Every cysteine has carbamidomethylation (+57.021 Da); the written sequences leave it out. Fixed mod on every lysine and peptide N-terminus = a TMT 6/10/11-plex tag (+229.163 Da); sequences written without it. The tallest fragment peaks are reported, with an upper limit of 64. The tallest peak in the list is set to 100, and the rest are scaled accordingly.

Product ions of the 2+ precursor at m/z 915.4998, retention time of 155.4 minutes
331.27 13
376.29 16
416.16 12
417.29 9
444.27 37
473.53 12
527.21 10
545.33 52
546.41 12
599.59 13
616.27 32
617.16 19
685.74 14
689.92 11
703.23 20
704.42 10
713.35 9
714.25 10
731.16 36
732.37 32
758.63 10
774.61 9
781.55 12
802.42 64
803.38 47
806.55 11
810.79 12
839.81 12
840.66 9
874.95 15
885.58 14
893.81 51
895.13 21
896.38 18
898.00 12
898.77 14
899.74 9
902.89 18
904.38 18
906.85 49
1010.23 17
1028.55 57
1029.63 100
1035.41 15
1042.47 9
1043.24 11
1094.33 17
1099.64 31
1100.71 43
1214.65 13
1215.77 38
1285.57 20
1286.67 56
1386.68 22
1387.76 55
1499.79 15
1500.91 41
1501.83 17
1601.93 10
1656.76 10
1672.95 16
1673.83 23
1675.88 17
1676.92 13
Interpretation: TLTWAPWEWVGVR - secure
Modifications: only the fixed ones
Molecular formula: C86[13C]4H129N20[15N]O20
Calculated monoisotopic mass: 1828.9827 Da
Precursor error: +1.3 ppm
Share of listed intensity explained: 30%
Backbone bonds with an ion: 5 of 12
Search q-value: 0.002
Protein match: Tenascin (PAPYR_951, A0ABQ8UT77)
Organism: Paratrimastix pyriformis
Precursor neutral mass: 1828.985 Da
Peptide ends: one end was not made by the enzyme
Residues the ladder does not order: T1-L2, P6-E8, W9-R13
Ion assignments: y3 or b1 331.27, a2 416.16, b2 444.27, b3-H2O 527.21, b3 545.33, b3 iso1 546.41, y5 616.27, b4-H2O 713.35, b5 802.42, precursor-H2O^2 906.85, y8 1028.55, y9 1099.64, b8 1214.65, y10 1285.57, y11 1386.68, y12 or b10 1499.79

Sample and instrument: The sample was taken from Paratrimastix pyriformis. Recorded for this sample: material: cells; tmt channels: differential centrifugation subcellular fractions (LOPIT). Peptides were produced with trypsin as the protease. Data were collected with CID fragmentation on Orbitrap Fusion. Fragment tolerance: 0.5 m/z.